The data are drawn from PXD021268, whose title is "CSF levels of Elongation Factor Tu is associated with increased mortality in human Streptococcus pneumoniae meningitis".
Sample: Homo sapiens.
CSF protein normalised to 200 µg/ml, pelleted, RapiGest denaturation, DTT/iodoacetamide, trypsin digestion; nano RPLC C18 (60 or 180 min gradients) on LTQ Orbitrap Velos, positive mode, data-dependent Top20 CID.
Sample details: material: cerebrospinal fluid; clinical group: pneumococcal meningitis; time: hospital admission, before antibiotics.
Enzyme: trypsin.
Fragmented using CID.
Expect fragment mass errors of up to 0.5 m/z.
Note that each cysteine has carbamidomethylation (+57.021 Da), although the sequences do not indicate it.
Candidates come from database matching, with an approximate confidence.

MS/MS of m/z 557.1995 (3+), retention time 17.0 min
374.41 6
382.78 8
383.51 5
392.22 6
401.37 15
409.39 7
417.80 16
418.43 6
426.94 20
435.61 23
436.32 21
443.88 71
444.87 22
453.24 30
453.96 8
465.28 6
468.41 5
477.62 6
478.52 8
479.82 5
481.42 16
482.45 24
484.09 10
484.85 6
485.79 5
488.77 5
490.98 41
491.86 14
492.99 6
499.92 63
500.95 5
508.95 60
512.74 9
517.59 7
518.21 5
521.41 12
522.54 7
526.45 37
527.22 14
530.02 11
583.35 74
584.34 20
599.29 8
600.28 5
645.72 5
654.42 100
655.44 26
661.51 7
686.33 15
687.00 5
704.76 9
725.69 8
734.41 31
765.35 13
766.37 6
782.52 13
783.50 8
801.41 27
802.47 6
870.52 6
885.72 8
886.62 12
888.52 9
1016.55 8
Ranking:
#1 SDCHGEDSQAFCEK: 99%
Mods: only the fixed ones; Protein's organism: Homo sapiens; Residues whose order the peaks leave open: S1-D2, C3-E6, C12-K14
Fragment assignments: y5 = 654.42, y4 = 583.35, b9-H2O 2+ = 499.92, b9 2+ = 508.95, y12 2+ = 734.41, b7 = 801.41, y5 13C = 655.44, y7 2+ or b8-H2O 2+ = 435.61, y3 = 436.32, y4 13C = 584.34, b7 2+ = 401.37, b6 = 686.33, y6 = 782.52, b8 = 888.52, y6 13C = 783.50, b9 = 1016.55, b7 13C = 802.47